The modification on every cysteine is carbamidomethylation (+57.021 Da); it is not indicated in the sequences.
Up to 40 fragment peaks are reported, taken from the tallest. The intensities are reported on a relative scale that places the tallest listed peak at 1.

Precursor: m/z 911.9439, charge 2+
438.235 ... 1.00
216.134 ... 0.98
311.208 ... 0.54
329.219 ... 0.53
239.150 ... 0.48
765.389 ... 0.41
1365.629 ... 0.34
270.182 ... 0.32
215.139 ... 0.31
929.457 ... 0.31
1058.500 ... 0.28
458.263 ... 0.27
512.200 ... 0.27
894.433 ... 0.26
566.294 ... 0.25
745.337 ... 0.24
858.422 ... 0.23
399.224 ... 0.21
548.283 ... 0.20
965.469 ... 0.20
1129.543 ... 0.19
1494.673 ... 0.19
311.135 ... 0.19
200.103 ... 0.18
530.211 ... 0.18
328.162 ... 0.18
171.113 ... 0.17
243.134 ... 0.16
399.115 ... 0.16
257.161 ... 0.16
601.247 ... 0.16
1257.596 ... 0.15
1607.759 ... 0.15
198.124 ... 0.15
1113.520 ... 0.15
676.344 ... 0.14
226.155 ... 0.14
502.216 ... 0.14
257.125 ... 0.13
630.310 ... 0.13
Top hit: SKLEGDDLAEAQQKGSF
Confidence: 0.99
Other candidates: -
Modifications: none | Elemental formula: C77H123N21O30 | Theoretical neutral mass: 1821.8745 Da | Precursor error: -0.7 ppm | Cleavages seen: 11 of 16 | Taxon: Caenorhabditis elegans | Precursor neutral mass: 1821.873 Da | Peptide ends: one end was not made by the enzyme | Order not shown by the fragments: S1-K2, G5-D6, K14-F17
Ions assigned: 198.124 -> b2-H2O+ | 200.103 -> internal AQ | 215.139 -> internal LE-CO | 216.134 -> b2+ | 243.134 -> internal LE | 257.125 -> internal QQ | 257.161 -> internal QK | 311.208 -> b3-H2O+ | 328.162 -> internal AQQ | 329.219 -> b3+ | 438.235 -> y4+ | 458.263 -> b4+ | 548.283 -> y5-H2O+ | 566.294 -> y5+ | 630.310 -> b6+ | 676.344 -> y6-H2O+ | 745.337 -> b7+ | 765.389 -> y7+ | 858.422 -> b8+ | 894.433 -> y8+ | 929.457 -> b9+ | 965.469 -> y9+ | 1058.500 -> b10+ | 1129.543 -> b11+ | 1257.596 -> b12+ | 1365.629 -> y13+ | 1494.673 -> y14+ | 1607.759 -> y15+

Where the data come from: The sample was prepared from Caenorhabditis elegans. Sample details: strain: syp-4::ha(ie29); gfp::cosa-1(meIs8); genotype: HA-tagged SYP-4, GFP-tagged COSA-1; material: meiotic nuclei from germline; time: young adult (48 hours after L1); medium: peptone-enriched nematode growth medium with E. coli OP50; treatment: bait: anti-HA antibody (SYP-4::HA); extract: anti-HA immunoprecipitation, in-gel digestion. Proteins were cut into peptides with chymotrypsin.